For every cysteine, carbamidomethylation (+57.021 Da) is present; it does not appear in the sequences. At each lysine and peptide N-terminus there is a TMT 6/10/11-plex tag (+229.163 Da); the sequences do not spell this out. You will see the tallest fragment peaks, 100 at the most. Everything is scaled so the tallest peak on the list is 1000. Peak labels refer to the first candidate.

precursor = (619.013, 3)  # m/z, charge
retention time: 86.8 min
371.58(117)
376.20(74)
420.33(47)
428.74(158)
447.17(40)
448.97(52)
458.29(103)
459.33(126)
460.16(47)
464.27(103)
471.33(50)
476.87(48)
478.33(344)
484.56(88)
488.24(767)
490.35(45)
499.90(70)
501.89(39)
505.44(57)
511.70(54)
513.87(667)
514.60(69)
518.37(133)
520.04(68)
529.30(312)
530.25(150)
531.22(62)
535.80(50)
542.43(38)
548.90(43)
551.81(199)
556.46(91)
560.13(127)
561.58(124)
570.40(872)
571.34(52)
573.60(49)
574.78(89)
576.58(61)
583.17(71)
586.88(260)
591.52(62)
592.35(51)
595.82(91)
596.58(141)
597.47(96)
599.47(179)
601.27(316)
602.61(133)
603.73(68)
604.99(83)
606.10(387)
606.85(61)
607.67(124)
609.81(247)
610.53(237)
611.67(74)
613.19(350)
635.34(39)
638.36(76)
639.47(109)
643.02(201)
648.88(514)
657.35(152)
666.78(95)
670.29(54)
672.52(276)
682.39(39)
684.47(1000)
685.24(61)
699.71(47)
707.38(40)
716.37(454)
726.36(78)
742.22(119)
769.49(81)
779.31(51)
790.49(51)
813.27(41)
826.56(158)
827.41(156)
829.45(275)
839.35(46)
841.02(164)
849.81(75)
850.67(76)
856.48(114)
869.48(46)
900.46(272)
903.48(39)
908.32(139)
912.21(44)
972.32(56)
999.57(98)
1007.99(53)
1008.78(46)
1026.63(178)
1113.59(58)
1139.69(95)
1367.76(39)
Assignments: y(4)+ 488.24 | y(6)+ 716.37 | y(7)+ 829.45 | y(8)+ 900.46 | y(9)+ 999.57 | y(10)+ 1113.59 | y(12)++ 657.35 | b(3)+ 542.43 | b(6)+ 856.48 | b(6)++ 428.74 | b(7)++ 478.33 | b(8)+ 1026.63 | b(8)++ 513.87 | b(9)+ 1139.69 | b(9)++ 570.40 | b(11)+ 1367.76 | b(11)++ 684.47 | b(14)++ 841.02 | b(9)-H2O++ 561.58 | p-H2O+++ 613.19
Best match: RVGAENVAIVEPSER
Chance of being right: 99%
Elemental formula: C76[13C]4H136N23[15N]O26
Intensity explained: 43%
Bonds covered: 8 of 14
Source protein: Sulfide:quinone oxidoreductase, mitochondrial (Sqor, Q9R112)
Protein's organism: Mus musculus
Order not fixed by the main ion series: R1-G3, A4-E5, V10-E11, P12-E14

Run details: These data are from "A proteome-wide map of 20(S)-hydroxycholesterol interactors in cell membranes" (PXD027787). The sample derives from Mus musculus. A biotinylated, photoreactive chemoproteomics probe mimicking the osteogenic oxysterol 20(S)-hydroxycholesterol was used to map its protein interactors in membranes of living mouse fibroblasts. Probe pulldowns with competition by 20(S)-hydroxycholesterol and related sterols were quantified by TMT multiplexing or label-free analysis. Sample conditions: strain: NIH3T3; material: cell lysate; extract: biotinylated 20(S)-hydroxycholesterol probe pulldown; method: TMT6plex labelling, real-time search. Digestion of the proteins employed trypsin. The peptide ions were fragmented by CID. Fragment masses are of low resolution, good to about 0.5 m/z.